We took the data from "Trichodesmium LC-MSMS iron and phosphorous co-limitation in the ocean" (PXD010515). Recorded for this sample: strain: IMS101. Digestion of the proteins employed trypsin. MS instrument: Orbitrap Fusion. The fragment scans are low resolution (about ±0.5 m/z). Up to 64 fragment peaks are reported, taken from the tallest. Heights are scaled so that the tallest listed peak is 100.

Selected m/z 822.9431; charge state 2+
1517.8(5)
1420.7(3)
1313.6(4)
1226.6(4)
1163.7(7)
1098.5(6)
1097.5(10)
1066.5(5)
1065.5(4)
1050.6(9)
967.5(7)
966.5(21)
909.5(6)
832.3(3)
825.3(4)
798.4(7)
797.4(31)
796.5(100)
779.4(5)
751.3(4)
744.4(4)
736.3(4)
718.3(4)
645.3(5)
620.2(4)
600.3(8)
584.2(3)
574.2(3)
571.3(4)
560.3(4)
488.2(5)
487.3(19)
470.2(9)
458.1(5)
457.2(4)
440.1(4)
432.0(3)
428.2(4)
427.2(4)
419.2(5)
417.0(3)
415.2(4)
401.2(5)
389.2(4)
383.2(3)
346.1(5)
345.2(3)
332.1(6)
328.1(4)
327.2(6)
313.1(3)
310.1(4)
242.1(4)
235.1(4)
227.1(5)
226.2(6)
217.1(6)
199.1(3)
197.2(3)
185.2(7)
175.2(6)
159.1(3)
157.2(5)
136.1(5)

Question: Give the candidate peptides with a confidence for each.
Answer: {"ALFSEMGIPVLPSQR": 0.99}

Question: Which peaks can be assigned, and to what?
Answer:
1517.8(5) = n/a
1420.7(3) = n/a
1313.6(4) = y12+
1226.6(4) = y11+
1163.7(7) = n/a
1098.5(6) = y10+ M+1
1097.5(10) = y10+
1066.5(5) = n/a
1065.5(4) = n/a
1050.6(9) = n/a
967.5(7) = y9+ M+1
966.5(21) = y9+
909.5(6) = y8+
832.3(3) = n/a
825.3(4) = n/a
798.4(7) = n/a
797.4(31) = y7+ M+1
796.5(100) = y7+
779.4(5) = y7-NH3+
751.3(4) = n/a
744.4(4) = n/a
736.3(4) = b7+
718.3(4) = b7-H2O+
645.3(5) = n/a
620.2(4) = n/a
600.3(8) = y5+
584.2(3) = n/a
574.2(3) = n/a
571.3(4) = n/a
560.3(4) = n/a
488.2(5) = y4+ M+1
487.3(19) = y4+
470.2(9) = y4-NH3+
458.1(5) = n/a
457.2(4) = n/a
440.1(4) = n/a
432.0(3) = n/a
428.2(4) = n/a
427.2(4) = n/a
419.2(5) = b4+
417.0(3) = n/a
415.2(4) = n/a
401.2(5) = b4-H2O+
389.2(4) = n/a
383.2(3) = n/a
346.1(5) = n/a
345.2(3) = n/a
332.1(6) = b3+
328.1(4) = n/a
327.2(6) = n/a
313.1(3) = n/a
310.1(4) = n/a
242.1(4) = n/a
235.1(4) = n/a
227.1(5) = n/a
226.2(6) = n/a
217.1(6) = n/a
199.1(3) = n/a
197.2(3) = n/a
185.2(7) = b2+
175.2(6) = y1+
159.1(3) = n/a
157.2(5) = n/a
136.1(5) = n/a